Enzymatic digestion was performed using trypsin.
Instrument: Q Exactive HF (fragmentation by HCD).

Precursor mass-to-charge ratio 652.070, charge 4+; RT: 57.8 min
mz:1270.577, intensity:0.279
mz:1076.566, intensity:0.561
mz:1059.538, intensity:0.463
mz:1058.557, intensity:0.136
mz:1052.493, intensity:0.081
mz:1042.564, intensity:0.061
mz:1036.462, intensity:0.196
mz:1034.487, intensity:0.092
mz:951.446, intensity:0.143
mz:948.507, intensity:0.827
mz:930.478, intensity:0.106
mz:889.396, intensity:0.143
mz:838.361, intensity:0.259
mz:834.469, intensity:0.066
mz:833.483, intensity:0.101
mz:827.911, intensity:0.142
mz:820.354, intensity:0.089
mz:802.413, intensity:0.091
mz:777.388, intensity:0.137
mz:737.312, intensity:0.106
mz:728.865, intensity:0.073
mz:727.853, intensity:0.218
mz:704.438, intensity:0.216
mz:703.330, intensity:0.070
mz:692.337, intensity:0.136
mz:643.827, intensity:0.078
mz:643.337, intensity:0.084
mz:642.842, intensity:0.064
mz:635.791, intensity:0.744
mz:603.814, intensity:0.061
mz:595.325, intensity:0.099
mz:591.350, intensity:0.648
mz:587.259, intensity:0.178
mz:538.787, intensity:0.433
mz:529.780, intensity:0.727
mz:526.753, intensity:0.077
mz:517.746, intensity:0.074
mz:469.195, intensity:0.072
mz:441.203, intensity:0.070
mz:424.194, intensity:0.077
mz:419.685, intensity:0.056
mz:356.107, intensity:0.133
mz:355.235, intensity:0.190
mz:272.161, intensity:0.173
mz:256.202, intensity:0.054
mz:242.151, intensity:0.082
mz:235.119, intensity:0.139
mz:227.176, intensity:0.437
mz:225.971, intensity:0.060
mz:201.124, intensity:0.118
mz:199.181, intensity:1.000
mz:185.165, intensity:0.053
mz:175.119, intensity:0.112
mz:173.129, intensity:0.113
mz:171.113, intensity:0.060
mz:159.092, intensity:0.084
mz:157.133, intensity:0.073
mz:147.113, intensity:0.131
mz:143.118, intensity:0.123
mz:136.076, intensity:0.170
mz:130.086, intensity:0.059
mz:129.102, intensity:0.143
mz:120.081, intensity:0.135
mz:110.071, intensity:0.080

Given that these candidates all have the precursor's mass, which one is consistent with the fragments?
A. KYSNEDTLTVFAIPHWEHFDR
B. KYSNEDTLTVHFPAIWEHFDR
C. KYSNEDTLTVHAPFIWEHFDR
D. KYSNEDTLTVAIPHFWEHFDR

D, peptide KYSNEDTLTVAIPHFWEHFDR. Ion types: b and y; matched: 12 for A, 12 for B, 13 for C and 17 for D.

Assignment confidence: 99%
Peak identities: imm. H at 110.071; imm. F at 120.081; imm. Y at 136.076; imm. W at 159.092; y1 at 175.119; TVA internal at 272.161; b7(2+) at 419.685; y9(3+) at 424.194; b9-H2O(2+) at 517.746; b9(2+) at 526.753; y8(2+) at 587.259; y9(2+) at 635.791; y10(2+) at 692.337; y11(2+) at 727.853; b6 at 737.312; y12(2+) at 777.388; b7-H2O at 820.354; y13(2+) at 827.911; b7 at 838.361; y6 at 889.396; b8 at 951.446; b9-H2O at 1034.487; y7 at 1036.462; b9 at 1052.493; y9 at 1270.577
Likely co-fragmented peptide: LIQNELPSFLK (2+), giving y1 at 147.113; b2 at 227.176; b3 at 355.235; y5 at 591.350; y6 at 704.438; y7 at 833.483; b9 at 1042.564